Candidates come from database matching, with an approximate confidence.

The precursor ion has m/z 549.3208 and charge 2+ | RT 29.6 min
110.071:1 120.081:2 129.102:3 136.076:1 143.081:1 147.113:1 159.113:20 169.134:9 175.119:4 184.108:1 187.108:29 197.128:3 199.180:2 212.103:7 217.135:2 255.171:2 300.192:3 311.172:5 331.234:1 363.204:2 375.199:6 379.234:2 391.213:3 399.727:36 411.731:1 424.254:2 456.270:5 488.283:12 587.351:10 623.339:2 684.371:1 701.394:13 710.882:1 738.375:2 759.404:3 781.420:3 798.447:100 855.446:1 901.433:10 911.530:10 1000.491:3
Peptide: SVIPNVLAER (high, 99%)
Mods: none | Mass error: +2.7 ppm | Bond coverage: 7 of 9 | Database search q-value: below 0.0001 | Protein: Adenylosuccinate lyase (Amuc_1941, B2UNN8) | Protein positions: 2-11 | Species: Akkermansia muciniphila | Residues whose order the peaks leave open: S1-V2, A8-E9
Fragment ions: 175.119 = y1 | 375.199 = y3 | 488.283 = y4 | 587.351 = y5 | 701.394 = y6 | 798.447 = y7 | 399.727 = y7^2 | 911.530 = y8 | 456.270 = y8^2 | 187.108 = b2 | 300.192 = b3 | 684.371 = y6-NH3 | 781.420 = y7-NH3 | 391.213 = y7-NH3^2 | 379.234 = b4-H2O | 159.113 = a2 | 184.108 = PN-CO internal | 212.103 = PN internal | 311.172 = PNV internal | 424.254 = VIPN internal

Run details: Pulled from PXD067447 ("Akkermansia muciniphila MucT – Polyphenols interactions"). Species of origin: Akkermansia muciniphila ATCC BAA-835. Proteolysis was carried out with trypsin. Run on Orbitrap Exploris 480, fragmented with HCD.